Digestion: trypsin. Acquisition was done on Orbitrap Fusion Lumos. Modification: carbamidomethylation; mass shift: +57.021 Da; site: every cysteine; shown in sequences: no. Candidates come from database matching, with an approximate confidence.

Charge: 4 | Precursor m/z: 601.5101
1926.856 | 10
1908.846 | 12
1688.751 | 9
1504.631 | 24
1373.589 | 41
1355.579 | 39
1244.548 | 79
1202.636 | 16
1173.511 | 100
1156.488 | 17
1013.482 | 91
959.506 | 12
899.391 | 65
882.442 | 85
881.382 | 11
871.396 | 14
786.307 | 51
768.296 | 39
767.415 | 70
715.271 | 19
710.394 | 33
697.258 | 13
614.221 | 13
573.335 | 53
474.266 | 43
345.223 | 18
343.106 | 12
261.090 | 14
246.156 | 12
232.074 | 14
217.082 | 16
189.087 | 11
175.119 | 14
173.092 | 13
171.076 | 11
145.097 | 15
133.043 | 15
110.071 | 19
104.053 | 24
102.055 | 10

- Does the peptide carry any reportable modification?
  Modifications to report: none.

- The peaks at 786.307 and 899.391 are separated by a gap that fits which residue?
  Gap 113.084: leucine or isoleucine (L/I), residue mass 113.084.

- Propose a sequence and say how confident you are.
  - TDEMHTALMEACMDGHVEVAR - 99%

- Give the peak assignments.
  {"imm. E": 102.055, "imm. M": 104.053, "imm. H": 110.071, "imm. C(cam)": 133.043, "int TA-CO": 145.097, "int TA": 173.092, "y1": 175.119, "a2": 189.087, "b2": 217.082, "int AC": 232.074, "y2": 246.156, "int EM": 261.090, "y3": 345.223, "y4": 474.266, "y5": 573.335, "b5": 614.221, "b6-H2O": 697.258, "y6": 710.394, "b6": 715.271, "y7": 767.415, "b7-H2O": 768.296, "b7": 786.307, "a8": 871.396, "b8-H2O": 881.382, "y8": 882.442, "b8": 899.391, "y9": 1013.482, "y10-NH3": 1156.488, "y10": 1173.511, "y11": 1244.548, "y12-H2O": 1355.579, "y12": 1373.589, "y13": 1504.631, "y15": 1688.751, "y17-H2O": 1908.846, "y17": 1926.856}

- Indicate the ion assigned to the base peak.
  The peak at m/z 1173.511 belongs to y10, i.e. the last 10 residues (CMDGHVEVAR), charge 1+.